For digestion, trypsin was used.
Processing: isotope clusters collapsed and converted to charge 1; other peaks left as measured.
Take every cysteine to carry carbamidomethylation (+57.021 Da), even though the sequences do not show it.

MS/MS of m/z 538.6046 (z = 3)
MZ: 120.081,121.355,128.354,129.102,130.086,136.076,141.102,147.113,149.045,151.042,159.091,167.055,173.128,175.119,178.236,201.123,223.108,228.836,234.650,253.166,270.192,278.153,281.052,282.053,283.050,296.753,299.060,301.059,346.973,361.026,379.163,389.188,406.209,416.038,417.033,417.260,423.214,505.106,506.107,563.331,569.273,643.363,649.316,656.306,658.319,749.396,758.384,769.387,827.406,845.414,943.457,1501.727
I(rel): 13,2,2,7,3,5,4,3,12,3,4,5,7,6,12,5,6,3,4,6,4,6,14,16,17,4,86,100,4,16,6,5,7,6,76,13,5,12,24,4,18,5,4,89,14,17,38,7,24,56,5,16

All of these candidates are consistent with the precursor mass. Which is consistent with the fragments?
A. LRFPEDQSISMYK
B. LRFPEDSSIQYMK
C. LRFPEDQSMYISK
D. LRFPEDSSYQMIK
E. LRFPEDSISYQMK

E, sequence LRFPEDSISYQMK. Matched b and y ion counts: 5 for A, 10 for B, 5 for C, 8 for D and 12 for E.

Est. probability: 99%
Assigned peaks: 120.081: F immonium, 129.102: y1-H2O, 130.086: y1-NH3, 136.076: Y immonium, 147.113: y1, 253.166: b2-NH3, 270.192: b2, 278.153: y2, 379.163: internal-SYQ, 389.188: y3-NH3, 406.209: y3, 417.260: b3, 423.214: b7(2+), 569.273: y4, 643.363: b5, 656.306: y5, 758.384: b6, 769.387: y6, 827.406: b7-H2O, 845.414: b7